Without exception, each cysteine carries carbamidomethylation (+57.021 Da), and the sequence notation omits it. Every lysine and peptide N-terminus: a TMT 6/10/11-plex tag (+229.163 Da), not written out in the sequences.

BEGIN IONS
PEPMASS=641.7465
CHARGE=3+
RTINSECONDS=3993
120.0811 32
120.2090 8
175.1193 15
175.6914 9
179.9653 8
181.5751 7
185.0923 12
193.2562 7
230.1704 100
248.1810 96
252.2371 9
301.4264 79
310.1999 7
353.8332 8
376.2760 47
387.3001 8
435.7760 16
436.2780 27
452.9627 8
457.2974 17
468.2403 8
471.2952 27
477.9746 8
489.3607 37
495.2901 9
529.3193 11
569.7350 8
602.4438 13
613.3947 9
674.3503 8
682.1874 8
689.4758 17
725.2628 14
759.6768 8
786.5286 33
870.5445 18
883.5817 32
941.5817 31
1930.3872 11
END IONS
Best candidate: KGPEAVPPSLLK (confidence 0.99)
Modified residues: only the fixed ones | Elemental formula: C81[13C]12H158N17[15N]3O22 | Precursor mass error: +0.2 ppm | Matched intensity: 45% | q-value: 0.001 | Protein match: Focadhesin (Focad, A2AKG8) | Residues: 1374-1385 | Precursor neutral mass: 1922.218 Da
Annotated peaks:
230.17: cleaved tag
376.28: y1
435.78: b4 2+
471.30: b5 2+
489.36: y2
602.44: y3
689.48: y4
786.53: y5
870.54: b4
883.58: y6
941.58: b5

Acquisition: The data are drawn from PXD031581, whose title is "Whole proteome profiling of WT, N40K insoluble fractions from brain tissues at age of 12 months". organism=Mus musculus. The sample: run type: fraction series; material: hippocampus; time: 12 months of age; extract: RIPA-insoluble fraction (8 M urea, 2% SDS); tmt mix: wild type and N40K transgenic; fraction: 25. Enzyme used for proteolysis: trypsin. The spectra come from Q Exactive HF, and fragmentation was by HCD.